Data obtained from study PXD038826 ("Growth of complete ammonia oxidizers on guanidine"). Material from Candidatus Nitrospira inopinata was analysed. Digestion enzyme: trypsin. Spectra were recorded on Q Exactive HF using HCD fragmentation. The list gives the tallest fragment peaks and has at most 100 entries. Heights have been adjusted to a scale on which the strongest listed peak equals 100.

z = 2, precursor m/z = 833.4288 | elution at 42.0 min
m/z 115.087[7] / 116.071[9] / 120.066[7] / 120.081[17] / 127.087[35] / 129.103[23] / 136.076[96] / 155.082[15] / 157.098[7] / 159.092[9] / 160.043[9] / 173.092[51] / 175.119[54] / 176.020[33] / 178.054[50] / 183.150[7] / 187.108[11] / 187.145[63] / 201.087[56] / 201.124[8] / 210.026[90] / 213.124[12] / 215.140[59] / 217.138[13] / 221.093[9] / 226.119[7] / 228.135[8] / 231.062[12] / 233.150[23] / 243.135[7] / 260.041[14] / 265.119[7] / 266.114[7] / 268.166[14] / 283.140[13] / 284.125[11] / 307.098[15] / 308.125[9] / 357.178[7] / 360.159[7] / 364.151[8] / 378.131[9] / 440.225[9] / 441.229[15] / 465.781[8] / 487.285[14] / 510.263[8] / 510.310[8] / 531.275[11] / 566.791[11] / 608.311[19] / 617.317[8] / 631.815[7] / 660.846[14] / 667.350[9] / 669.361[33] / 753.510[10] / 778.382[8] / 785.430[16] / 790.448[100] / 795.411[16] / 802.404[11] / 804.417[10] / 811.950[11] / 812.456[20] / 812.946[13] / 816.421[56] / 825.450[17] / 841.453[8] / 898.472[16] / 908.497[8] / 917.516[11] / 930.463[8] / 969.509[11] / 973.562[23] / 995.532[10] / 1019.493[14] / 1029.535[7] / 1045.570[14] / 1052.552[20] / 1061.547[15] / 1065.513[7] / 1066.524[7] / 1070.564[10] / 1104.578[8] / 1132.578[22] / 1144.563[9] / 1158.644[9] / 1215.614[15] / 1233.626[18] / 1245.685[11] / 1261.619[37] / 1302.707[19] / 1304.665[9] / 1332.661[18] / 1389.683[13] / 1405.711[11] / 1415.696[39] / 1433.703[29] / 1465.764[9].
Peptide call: AEYGSLQNRLEATIT
Certainty: high
Modifications: none; Formula: C71H116N20O26; Error: +3.6 ppm; Intensity explained: 32%; Backbone bonds with an ion: 12 of 14; From protein: Flagellin (hag, A0A0S4KVJ2); Protein positions: 203-217; Precursor neutral mass: 1664.843 Da; Order not fixed by the main ion series: A1-E2, N8-R9
Matched peaks: 136.076 (imm. Y), 215.140 (y2-H2O), 201.087 (b2), 173.092 (a2), 1415.696 (b13-H2O), 1261.619 (b11), 1433.703 (b13), 233.150 (y2), 1132.578 (b10), 1302.707 (y12), 1332.661 (b12), 1233.626 (a11), 1045.570 (y9), 1019.493 (b9), 1245.685 (y11), 1405.711 (a13), 566.791 (b10(2+)), 917.516 (y8), 1158.644 (y10), 1465.764 (y13), 1304.665 (a12), 308.125 (internal YGS), 364.151 (b3), 1104.578 (a10), 120.066 (y1)